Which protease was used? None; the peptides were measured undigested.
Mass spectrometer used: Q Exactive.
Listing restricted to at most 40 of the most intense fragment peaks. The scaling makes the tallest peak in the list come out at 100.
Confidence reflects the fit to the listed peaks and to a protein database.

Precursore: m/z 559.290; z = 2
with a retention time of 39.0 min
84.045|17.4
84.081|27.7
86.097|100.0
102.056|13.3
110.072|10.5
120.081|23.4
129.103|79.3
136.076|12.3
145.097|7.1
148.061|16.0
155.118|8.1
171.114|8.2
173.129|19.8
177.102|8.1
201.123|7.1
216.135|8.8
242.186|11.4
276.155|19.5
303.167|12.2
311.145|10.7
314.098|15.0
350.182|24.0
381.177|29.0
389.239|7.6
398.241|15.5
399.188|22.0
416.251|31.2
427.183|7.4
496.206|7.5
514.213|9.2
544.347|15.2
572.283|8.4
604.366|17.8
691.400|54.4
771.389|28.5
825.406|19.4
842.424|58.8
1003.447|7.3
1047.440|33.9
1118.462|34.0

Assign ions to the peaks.
84.045 a1, 84.081 imm K-NH3, 86.097 imm L/I, 102.056 imm E, 148.061 y1, 173.129 internal SI-CO, 201.123 internal SI, 216.135 internal SK, 242.186 internal KL, 276.155 y2, 303.167 internal SSK, 314.098 b3, 389.239 y3, 399.188 a4, 416.251 internal ISSK, 427.183 b4, 496.206 b5-H2O, 514.213 b5, 604.366 y5, 691.400 y6, 825.406 b8-NH3, 842.424 b8

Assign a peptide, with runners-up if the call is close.
[-17.0265]-QDSISSKLKE - 99%